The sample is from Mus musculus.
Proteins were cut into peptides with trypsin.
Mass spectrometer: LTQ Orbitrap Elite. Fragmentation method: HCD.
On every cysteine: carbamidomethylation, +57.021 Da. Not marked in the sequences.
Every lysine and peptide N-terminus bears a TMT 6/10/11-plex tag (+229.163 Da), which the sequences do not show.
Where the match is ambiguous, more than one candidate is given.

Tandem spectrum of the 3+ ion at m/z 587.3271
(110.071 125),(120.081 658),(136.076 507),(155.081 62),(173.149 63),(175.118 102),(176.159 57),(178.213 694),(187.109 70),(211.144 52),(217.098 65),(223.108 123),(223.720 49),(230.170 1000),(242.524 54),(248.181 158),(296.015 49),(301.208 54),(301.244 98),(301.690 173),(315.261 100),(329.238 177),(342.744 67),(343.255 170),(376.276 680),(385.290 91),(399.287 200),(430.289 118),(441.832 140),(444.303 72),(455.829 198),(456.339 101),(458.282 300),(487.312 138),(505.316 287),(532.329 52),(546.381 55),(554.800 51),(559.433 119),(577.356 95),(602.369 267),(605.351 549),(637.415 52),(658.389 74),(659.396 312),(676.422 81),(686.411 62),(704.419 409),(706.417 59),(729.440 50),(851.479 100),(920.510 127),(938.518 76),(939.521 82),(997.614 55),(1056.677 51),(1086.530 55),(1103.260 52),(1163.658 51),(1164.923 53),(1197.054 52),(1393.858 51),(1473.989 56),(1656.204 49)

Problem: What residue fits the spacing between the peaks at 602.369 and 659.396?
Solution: The difference is 57.027, which corresponds to glycine (G), residue mass 57.021.

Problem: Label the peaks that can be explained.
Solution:
| m/z | ion |
|---|---|
| 376.276 | y1+ |
| 505.316 | y2+ |
| 602.369 | y3+ |
| 301.690 | y3++ |
| 659.396 | y4+ |
| 329.238 | b1+ |
| 458.282 | b2+ |
| 605.351 | b3+ |
| 704.419 | b4+ |
| 851.479 | b5+ |
| 938.518 | b6+ |
| 487.312 | y2-H2O+ |
| 686.411 | b4-H2O+ |
| 920.510 | b6-H2O+ |
| 301.244 | a1+ |
| 430.289 | a2+ |
| 577.356 | a3+ |
| 676.422 | a4+ |
| 155.081 | int. GP |
| 120.081 | immonium F |
| 136.076 | immonium Y |
| 230.170 | cleaved tag |
| 939.521 | b6+ isotope |

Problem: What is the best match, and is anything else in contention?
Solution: VEFVFSYGPEK
Match probability: 99%

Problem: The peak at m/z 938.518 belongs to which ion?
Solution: m/z 938.518: b6+, the first 6 residues (VEFVFS), charge 1+.